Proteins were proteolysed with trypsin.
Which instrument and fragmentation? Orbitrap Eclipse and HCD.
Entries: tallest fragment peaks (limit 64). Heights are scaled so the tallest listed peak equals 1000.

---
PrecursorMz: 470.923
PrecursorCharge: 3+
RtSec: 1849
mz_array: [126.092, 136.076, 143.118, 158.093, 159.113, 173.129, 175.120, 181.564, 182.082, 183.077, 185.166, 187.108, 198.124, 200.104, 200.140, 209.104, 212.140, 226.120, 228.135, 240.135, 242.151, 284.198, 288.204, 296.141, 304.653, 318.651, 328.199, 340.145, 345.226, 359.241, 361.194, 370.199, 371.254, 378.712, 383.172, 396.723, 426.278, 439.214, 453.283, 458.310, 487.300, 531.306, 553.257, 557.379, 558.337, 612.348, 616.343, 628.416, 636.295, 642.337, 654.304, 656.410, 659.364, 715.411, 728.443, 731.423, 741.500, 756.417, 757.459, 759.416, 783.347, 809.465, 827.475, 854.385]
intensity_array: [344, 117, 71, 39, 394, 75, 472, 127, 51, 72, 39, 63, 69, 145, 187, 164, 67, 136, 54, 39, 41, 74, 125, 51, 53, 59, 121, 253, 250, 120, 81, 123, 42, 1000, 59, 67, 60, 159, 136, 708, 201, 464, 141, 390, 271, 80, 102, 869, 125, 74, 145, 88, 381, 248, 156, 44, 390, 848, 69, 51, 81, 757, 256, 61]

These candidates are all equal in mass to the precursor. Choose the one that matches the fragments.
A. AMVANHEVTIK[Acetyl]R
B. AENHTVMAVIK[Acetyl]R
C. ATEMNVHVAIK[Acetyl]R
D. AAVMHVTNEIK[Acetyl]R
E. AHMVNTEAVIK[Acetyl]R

Best fit: E
b and y ions matched in the spectrum: 3 for A, 7 for B, 5 for C, 4 for D and 13 for E.

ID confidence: 99%
Annotation: 126.092 (immonium K(ac)-NH3) | 143.118 (immonium K(ac)) | 158.093 (y1-NH3) | 175.120 (y1) | 209.104 (b2) | 284.198 (int. AVI) | 318.651 (b6-H2O²⁺) | 328.199 (y2-NH3) | 340.145 (b3) | 345.226 (y2) | 383.172 (b7-H2O²⁺) | 439.214 (b4) | 458.310 (y3) | 553.257 (b5) | 557.379 (y4) | 628.416 (y5) | 636.295 (b6-H2O) | 654.304 (b6) | 757.459 (y6) | 783.347 (b7) | 854.385 (b8)